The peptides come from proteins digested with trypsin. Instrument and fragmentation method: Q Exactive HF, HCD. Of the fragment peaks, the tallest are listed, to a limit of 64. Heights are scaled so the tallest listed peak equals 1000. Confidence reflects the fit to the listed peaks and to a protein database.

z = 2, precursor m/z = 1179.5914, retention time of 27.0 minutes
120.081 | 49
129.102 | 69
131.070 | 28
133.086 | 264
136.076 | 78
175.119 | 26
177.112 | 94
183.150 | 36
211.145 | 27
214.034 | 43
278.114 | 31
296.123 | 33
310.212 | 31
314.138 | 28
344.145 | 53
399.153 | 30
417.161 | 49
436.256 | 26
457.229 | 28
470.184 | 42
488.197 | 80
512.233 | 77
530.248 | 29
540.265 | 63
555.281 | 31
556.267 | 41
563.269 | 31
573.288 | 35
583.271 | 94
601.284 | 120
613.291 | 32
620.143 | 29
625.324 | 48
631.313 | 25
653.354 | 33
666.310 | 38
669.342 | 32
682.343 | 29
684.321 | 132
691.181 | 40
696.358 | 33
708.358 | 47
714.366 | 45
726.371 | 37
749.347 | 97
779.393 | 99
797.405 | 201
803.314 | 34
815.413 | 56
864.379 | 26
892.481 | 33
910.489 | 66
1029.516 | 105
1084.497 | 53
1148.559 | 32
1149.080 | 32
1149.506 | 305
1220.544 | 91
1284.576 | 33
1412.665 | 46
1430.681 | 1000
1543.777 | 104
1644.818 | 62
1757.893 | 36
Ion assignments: y1-H2O (129.102); internal-IP-CO (183.150); internal-IP (211.145); internal-DDI (344.145); internal-SVDD (417.161); internal-DDIL (457.229); b5-H2O (470.184); b5 (488.197); y5 (563.269); a6 (573.288); b6-H2O (583.271); b6 (601.284); b7-H2O (696.358); b7 (714.366); y6 (749.347); b8-H2O (797.405); b8 (815.413); y7 (864.379); b9-H2O (910.489); y10 (1149.506); y11 (1220.544); y13-H2O (1412.665); y13 (1430.681); y14 (1543.777); y15 (1644.818); y16 (1757.893)
Likeliest peptide: ASVDDILTIPLAPSTDWTDAEK
Est. probability: 90%
Theoretical neutral mass: 2357.1638 Da
Matched intensity: 59%
Order taken from the database: A1-D5, P10-L11, P13-T15, T18-K22